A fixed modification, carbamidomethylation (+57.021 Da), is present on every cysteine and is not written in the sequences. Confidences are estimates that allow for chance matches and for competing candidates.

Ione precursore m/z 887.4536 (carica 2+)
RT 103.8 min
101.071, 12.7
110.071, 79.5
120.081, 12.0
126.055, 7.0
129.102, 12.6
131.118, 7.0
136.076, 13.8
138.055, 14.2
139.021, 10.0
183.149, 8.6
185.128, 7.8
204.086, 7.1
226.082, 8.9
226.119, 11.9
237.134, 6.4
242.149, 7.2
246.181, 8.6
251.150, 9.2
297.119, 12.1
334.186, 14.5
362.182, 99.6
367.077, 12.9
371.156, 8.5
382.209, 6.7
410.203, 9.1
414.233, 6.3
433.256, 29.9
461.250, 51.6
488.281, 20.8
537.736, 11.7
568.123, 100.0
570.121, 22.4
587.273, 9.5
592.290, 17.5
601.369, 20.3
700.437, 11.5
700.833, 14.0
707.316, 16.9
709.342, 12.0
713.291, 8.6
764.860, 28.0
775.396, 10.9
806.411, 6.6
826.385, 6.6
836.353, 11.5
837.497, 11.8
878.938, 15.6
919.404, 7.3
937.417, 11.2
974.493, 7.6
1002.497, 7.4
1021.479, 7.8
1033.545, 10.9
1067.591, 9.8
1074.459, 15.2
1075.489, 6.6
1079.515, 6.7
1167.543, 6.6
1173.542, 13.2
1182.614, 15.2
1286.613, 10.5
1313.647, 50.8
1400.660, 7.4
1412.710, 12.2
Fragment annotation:
101.07,imm(Q)
110.07,imm(H)
129.10,y1-H2O
237.13,int HV
246.18,y2
251.15,int LH
334.19,a3
362.18,b3
433.26,a4
461.25,b4
488.28,y4
537.74,b9++
587.27,b10++
592.29,b5
601.37,y5
700.44,y6
700.83,b12++
707.32,b6
764.86,b13++
775.40,y13++
836.35,b7
837.50,y7
878.94,parent-NH3++
919.40,b8-H2O
937.42,b8
1067.59,y9
1074.46,b9
1173.54,b10
1182.61,y10
1286.61,b11
1313.65,y11
1400.66,b12
1412.71,y12
Interpretation: (pyro)-QLHVMDETHVINQVK
Chance of being right: 99%
Mods: cyclisation to pyroglutamate on the N-terminus; Elemental formula: C77H124N22O24S; Theoretical neutral mass: 1772.8880 Da; Precursor error: +2.6 ppm; Cleavages seen: 12 of 14; Protein: Actin-related protein 6 (ACTR6, Q9GZN1); Species: Homo sapiens; Neutral mass: 1772.893 Da; Order not shown by the fragments: Q1-L2, V14-K15

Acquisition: The biological material was derived from Homo sapiens. Experimental condition: material: cultured cells; method: SILAC triplex (light, medium, heavy), Q Exactive HCD DDA; mixed cell types: embryonic stem cells, embryonic stem cell-derived MSC, bone marrow-derived MSC; extract: chromatin-bound protein fraction; fraction: 7. Protease for the digest: trypsin. The data were collected using HCD fragmentation.